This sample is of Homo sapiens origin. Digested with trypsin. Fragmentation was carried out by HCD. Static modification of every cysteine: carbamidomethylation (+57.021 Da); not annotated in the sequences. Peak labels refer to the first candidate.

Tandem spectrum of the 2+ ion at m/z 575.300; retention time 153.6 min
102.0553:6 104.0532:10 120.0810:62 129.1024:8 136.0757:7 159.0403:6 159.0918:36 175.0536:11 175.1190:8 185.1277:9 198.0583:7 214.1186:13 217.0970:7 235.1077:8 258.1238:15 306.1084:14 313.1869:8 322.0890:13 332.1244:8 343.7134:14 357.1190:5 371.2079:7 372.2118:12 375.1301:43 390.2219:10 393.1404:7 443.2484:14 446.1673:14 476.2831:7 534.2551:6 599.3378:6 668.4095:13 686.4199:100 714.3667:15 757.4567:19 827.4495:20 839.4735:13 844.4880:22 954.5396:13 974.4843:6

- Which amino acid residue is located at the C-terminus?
  R, arginine.

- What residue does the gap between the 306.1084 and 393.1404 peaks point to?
  The residue mass of serine (S) is 87.0320, which matches the gap of 87.0320.

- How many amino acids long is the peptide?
  10 residues long.

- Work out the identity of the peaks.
  - y1 +R, 175.12
- y4 +TIS, 476.28
- y6 +PL, 686.42
- y6^2+, 343.71
- y7 +A, 757.46
- y8 +S, 844.49
- b1 +[+43.0058]-D, 159.04
- b2 +F, 306.11
- b3 +S, 393.14
- y6-H2O, 668.41
- b3-H2O, 375.13
- b4-H2O, 446.17
- int(FS-H2O), 217.10
- int(FS), 235.11
- imm(F), 120.08

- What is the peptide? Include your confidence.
  1) [+43.0058]-DFSAPLTISR	0.99

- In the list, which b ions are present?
  b1, b2 and b3.